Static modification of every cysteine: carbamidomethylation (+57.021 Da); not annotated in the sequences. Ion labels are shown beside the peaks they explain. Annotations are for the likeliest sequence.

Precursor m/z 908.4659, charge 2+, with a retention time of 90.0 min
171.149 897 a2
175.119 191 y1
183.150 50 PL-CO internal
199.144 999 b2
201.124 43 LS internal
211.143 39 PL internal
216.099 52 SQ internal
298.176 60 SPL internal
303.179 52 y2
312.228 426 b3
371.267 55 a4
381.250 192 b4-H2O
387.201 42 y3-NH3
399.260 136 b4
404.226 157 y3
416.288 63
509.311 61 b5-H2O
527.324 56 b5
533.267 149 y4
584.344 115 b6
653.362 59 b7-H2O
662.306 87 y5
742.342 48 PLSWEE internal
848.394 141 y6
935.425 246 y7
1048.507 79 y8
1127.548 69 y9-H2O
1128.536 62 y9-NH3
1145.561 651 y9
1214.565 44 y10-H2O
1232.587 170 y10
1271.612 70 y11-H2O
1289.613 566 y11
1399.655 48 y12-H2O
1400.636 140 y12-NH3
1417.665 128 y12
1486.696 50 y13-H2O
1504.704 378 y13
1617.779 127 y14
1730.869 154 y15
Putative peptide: [+28.0313]-GLLSQGSPLSWEETQR (confidence 0.90)
Modified residues: dimethylation on the N-terminus
Chemical formula: C79H126N22O27
Calculated monoisotopic mass: 1814.9163 Da
Mass error: +0.5 ppm
Observed mass: 1814.917 Da

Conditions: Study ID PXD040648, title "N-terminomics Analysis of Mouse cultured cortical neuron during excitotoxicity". Taxon: Mus musculus. The study asks which neuronal proteins are proteolytically processed during glutamate-induced excitotoxicity, using N-terminomics (TAILS) on cultured mouse cortical neurons. Untreated neurons and neurons treated with 100 µM glutamate, with or without 20 µM calpeptin, for 30 or 240 min were differentially dimethyl-labelled and combined 1:1, in three biological replicates. These runs appear to be fractions of a calpeptin plus glutamate, 240 min, replicate 3 mix. RIPA lysates, acetone precipitation, reduction/alkylation, light/heavy formaldehyde dimethylation, 1:1 mixing, trypsin digestion, polyglycerol-aldehyde negative selection of N-terminal peptides (TAILS), SDB-RPS desalting, fractionation, LC-MS/MS on LTQ-Orbitrap. Sample conditions: strain: C57BL/6; material: primary cortical neurons (embryonic, 7 days in vitro); medium: neurobasal medium with B27; extract: N-terminal peptide enrichment (TAILS); fraction: fraction 1. The protease here was trypsin. Spectra were recorded on LTQ Orbitrap using HCD fragmentation.